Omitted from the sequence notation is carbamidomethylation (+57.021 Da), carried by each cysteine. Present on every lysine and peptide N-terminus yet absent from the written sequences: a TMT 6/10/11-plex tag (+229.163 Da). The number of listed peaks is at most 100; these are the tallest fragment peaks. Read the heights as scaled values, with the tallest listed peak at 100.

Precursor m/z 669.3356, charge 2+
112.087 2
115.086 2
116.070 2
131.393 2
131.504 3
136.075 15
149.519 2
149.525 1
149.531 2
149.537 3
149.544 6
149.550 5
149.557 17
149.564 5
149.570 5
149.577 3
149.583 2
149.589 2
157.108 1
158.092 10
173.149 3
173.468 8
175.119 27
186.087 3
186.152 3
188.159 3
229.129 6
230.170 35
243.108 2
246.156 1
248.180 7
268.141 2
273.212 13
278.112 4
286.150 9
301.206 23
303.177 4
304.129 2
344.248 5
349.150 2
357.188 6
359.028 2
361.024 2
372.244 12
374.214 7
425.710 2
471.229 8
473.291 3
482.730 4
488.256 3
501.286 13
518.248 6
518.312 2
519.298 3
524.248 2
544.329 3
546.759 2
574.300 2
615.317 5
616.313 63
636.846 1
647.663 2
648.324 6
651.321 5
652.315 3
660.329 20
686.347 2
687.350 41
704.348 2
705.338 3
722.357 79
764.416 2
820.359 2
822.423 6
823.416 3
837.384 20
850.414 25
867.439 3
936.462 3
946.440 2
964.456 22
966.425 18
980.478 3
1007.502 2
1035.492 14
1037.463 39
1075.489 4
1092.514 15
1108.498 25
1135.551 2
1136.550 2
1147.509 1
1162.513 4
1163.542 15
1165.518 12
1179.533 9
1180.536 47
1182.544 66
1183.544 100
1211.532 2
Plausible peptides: {"AAEDAYNAGAR": 0.99}
Chemical formula: C53[13C]4H89N16[15N]O20
Theoretical neutral mass: 1336.6574 Da
Error: -0.6 ppm
Matched intensity: 60%
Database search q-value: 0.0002
Protein match: Pantoate--beta-alanine ligase (CTHT_0031170, G0S4J3)
Residues: 250-260
Organism: Chaetomium thermophilum
Residues whose order the peaks leave open: none
Fragment annotation:
112.087 → R-NH3 immonium
136.075 → Y immonium
157.108 → y1-H2O
158.092 → y1-NH3
175.119 → y1
186.087 → internal NA
229.129 → y2-NH3
230.170 → whole tag
243.108 → internal NAG
246.156 → y2
273.212 → a1
278.112 → internal YN
286.150 → y3-NH3
301.206 → b1
303.177 → y3
344.248 → a2
349.150 → internal AYN
357.188 → y4-NH3
372.244 → b2
374.214 → y4
471.229 → y5-NH3
473.291 → a3
488.256 → y5
501.286 → b3
616.313 → b4
651.321 → y6
660.329 → prec-H2O++
687.350 → b5
722.357 → y7
820.359 → y8-NH3
822.423 → a6
837.384 → y8
850.414 → b6
936.462 → a7
946.440 → b7-H2O
964.456 → b7
966.425 → y9
1007.502 → a8
1035.492 → b8
1037.463 → y10
1075.489 → b9-NH3
1092.514 → b9
1135.551 → a10
1136.550 → a10 iso1
1163.542 → b10

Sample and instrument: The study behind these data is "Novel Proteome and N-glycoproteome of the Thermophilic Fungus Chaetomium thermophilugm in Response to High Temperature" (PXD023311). The sample material stems from Thermochaetoides thermophila. Conditions of this sample: strain: CGMCC 3.17990; material: mycelium; medium: CCM medium; time: 3 days growth; temperature: 30, 50 and 55 °C mixed in one TMT set; fraction: 3. Enzymatic digestion was performed using trypsin. Fragmentation by HCD; spectra measured on Q Exactive Plus.